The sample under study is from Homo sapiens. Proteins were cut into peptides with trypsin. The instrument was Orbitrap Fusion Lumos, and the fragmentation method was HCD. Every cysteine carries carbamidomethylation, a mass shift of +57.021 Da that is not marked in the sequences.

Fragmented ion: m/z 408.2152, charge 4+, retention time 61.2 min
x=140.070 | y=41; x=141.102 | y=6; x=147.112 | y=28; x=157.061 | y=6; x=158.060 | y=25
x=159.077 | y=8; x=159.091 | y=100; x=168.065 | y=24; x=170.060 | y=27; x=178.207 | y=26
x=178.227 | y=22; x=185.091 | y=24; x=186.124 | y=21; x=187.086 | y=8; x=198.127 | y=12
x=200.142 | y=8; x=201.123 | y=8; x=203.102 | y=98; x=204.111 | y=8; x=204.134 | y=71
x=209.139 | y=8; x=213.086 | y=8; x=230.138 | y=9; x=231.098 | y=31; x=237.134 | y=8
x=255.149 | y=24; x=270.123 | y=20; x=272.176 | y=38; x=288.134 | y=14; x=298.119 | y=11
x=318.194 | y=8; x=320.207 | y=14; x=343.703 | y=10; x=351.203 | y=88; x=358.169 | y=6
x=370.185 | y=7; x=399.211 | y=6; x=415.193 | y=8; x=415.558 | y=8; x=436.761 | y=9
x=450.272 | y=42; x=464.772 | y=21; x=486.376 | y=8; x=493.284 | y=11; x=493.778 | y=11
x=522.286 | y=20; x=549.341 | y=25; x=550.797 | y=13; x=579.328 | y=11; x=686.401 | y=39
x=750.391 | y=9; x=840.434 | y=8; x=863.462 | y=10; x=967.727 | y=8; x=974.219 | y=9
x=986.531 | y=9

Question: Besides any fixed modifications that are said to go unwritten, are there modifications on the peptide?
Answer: Yes, a diglycine remnant of ubiquitin on K7.

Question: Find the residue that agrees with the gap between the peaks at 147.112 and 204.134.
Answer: Gap 57.022: glycine (G), residue mass 57.021.

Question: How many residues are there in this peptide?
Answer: Number of residues: 13.

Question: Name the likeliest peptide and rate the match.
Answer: TEWLDGK[GG]HVVFGK
Chance of being right: 0.99

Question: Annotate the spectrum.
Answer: [(147.112, "y(1)"), (159.091, "imm. W"), (186.124, "y(2)-H2O"), (203.102, "a(2)"), (204.134, "y(2)"), (209.139, "int HV-CO"), (213.086, "b(2)-H2O"), (231.098, "b(2)"), (237.134, "int HV"), (343.703, "y(6)++"), (351.203, "y(3)"), (415.193, "int DGK[GG]"), (450.272, "y(4)"), (464.772, "y(7)++"), (493.284, "y(8)++"), (549.341, "y(5)"), (550.797, "y(9)++"), (686.401, "y(6)")]

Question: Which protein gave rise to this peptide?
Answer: Peptidyl-prolyl cis-trans isomerase A (PPIA, P62937), residues 119 to 131.